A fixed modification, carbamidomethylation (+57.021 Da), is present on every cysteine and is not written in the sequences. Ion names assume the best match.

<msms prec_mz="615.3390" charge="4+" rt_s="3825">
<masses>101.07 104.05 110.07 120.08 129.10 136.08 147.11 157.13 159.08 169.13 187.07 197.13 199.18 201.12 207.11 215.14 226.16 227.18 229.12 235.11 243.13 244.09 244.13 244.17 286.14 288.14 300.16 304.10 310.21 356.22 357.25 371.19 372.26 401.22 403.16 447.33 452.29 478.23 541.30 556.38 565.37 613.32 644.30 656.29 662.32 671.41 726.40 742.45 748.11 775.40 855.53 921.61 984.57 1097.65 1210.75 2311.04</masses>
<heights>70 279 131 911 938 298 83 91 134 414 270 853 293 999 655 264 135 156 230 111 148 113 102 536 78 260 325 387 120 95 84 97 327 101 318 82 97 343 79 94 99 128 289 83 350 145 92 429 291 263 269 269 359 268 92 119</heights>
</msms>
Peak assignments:
- y1 +K, 147.11
- y2 +P, 244.17
- y3 +K, 372.26
- y5 +AI, 556.38
- y6 +D, 671.41
- y7 +A, 742.45
- y8 +L, 855.53
- y9 +E, 984.57
- y10 +L, 1097.65
- y11 +I, 1210.75
- b2 +SF, 235.11
- b4 +KD, 478.23
- b6 +PS, 662.32
- b7 +L, 775.40
- y1-H2O, 129.10
- y2-H2O, 226.16
- b6-H2O, 644.30
- a2, 207.11
- int(ADG), 244.09
- int(GMV), 288.14
- int(LAD), 300.16
- int(DGM), 304.10
- int(ILE), 356.22
- int(LADA), 371.19
- int(GMVI), 401.22
- int(DGMV), 403.16
- imm(M), 104.05
- imm(F), 120.08
Top hit: SFKDPSLADGMVILELADAIKPK (very strong, 99%)
PTMs: none
Calculated mass: 2457.3189 Da
Precursor mass error: +3.2 ppm
Intensity explained: 59%
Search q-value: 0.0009
Observed mass: 2457.327 Da

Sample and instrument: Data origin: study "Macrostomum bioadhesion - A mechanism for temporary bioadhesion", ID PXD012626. Sample origin: Macrostomum lignano. Conditions of this sample: strain: DV1; material: tail tissue; extract: deglycosylated. Enzyme used for proteolysis: trypsin. Peptides were fragmented with HCD and the spectra were recorded on Q Exactive.